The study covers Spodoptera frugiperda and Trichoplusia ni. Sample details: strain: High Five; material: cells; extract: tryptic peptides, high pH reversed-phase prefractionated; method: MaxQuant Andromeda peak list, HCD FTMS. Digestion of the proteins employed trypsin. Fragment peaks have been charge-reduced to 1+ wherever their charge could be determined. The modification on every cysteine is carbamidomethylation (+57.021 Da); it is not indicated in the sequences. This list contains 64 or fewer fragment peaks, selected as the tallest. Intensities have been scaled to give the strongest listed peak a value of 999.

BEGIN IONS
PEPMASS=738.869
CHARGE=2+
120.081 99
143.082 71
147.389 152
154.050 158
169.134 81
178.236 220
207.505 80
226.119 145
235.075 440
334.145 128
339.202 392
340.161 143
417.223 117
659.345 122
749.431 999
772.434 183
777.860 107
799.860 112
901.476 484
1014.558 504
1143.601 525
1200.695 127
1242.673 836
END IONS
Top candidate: SM[Oxidation]VELELELNQR (confidence 0.99)
PTMs: oxidation on M2 | Molecular formula: C61H105N17O23S | Monoisotopic mass: 1475.7290 Da | Explained intensity: 54% | Backbone bonds with an ion: 7 of 11 | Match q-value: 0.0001 | Protein: Ubiquitin carboxyl-terminal hydrolase (LOC113501723, A0A7E5WEZ2) | Location: 290-301 | Neutral mass: 1475.723 Da
Interpreted peaks:
235.075,b2
334.145,b3
417.223,y3
659.345,y5
772.434,y6
901.476,y7
1014.558,y8
1143.601,y9
1242.673,y10